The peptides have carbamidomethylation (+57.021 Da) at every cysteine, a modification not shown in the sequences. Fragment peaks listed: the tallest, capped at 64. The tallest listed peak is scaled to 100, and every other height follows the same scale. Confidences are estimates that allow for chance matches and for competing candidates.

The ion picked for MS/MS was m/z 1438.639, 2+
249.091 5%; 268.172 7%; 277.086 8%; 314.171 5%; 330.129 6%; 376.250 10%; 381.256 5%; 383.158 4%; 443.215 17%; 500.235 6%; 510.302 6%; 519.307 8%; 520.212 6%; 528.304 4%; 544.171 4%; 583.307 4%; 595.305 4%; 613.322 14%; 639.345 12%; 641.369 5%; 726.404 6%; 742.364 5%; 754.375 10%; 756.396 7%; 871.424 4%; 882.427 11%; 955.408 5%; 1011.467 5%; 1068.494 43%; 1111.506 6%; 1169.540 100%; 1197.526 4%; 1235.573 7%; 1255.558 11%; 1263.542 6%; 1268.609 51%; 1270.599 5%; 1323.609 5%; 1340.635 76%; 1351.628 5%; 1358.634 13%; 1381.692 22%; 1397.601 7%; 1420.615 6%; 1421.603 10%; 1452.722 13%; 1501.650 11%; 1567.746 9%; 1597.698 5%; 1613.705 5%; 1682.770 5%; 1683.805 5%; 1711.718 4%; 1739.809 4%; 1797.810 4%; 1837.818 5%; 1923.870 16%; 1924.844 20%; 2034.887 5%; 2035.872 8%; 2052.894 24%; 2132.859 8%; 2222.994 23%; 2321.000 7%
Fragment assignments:
* 268.172 = y2+
* 381.256 = y3+
* 510.302 = y4+
* 639.345 = y5+
* 754.375 = y6+
* 882.427 = y7+
* 1011.467 = y8+
* 1068.494 = y9+
* 1169.540 = y10+
* 1268.609 = y11+
* 1381.692 = y12+
* 1452.722 = y13+
* 1567.746 = y14+
* 1682.770 = y15+
* 1797.810 = y16+
* 2321.000 = y21+
* 314.171 = b3+
* 443.215 = b4+
* 613.322 = b6+
* 726.404 = b7+
* 1923.870 = y18-H3PO4+
* 2052.894 = y19-H3PO4+
* 2132.859 = y19-H2O+
* 2222.994 = y21-H3PO4+
* 595.305 = b6-H2O+
* 1397.601 = b14-H3PO4+
* 330.129 = int. AEE
Top candidate: IAEEIGIEGS(ph)DDDALVTGEQDEELSR(+6)
Match probability: 99%
Modified residues: phosphorylation on S10 and a heavy SILAC label on R26; Calculated mass: 2875.2591 Da; Matched intensity: 58%; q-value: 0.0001; Precursor neutral mass: 2875.263 Da; Residues the ladder does not order: I1-E3, E8-S10, S25-R26

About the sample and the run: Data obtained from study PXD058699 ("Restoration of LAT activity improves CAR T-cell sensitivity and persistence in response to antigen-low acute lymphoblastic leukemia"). Sampled organism(s): Homo sapiens. Digested with trypsin. MS used: Q Exactive HF-X. Processing: isotope clusters collapsed and converted to charge 1; other peaks left as measured.